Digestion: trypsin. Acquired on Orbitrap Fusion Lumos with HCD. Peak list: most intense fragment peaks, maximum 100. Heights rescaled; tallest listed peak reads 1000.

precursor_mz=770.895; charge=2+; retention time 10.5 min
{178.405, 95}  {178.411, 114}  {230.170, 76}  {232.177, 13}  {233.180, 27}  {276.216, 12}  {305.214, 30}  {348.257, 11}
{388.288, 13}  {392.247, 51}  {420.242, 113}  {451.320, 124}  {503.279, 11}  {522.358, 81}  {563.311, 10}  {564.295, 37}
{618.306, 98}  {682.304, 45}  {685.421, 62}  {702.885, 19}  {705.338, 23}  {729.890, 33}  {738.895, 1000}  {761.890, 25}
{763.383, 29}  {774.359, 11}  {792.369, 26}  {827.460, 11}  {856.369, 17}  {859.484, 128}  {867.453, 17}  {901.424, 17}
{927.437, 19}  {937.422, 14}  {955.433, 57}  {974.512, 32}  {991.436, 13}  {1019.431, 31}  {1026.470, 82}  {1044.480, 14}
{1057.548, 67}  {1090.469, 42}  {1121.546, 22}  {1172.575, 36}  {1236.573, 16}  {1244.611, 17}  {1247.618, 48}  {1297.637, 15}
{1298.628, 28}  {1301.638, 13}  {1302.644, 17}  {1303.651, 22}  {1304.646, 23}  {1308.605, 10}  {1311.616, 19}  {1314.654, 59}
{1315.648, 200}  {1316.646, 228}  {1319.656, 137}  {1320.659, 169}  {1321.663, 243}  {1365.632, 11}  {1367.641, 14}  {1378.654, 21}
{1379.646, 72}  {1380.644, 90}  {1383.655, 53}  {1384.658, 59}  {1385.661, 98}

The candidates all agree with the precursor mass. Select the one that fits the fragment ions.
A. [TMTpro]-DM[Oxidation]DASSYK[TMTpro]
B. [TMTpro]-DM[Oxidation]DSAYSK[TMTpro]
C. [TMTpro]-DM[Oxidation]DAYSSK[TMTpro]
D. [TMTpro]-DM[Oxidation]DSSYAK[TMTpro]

Selected: D, [TMTpro]-DM[Oxidation]DSSYAK[TMTpro].

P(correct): 0.99
Interpreted peaks: 451.320 is y1, 522.358 is y2, 685.421 is y3, 859.484 is y5, 974.512 is y6, 1121.546 is y7, 420.242 is b1, 682.304 is b3, 856.369 is b5, 1019.431 is b6, 1090.469 is b7, 1057.548 is y7-64, 503.279 is b2-64, 618.306 is b3-64, 705.338 is b4-64, 792.369 is b5-64, 955.433 is b6-64, 1026.470 is b7-64, 392.247 is a1, 991.436 is a6, 738.895 is precursor-64^2+, 761.890 is precursor-18^2+, 305.214 is tag ion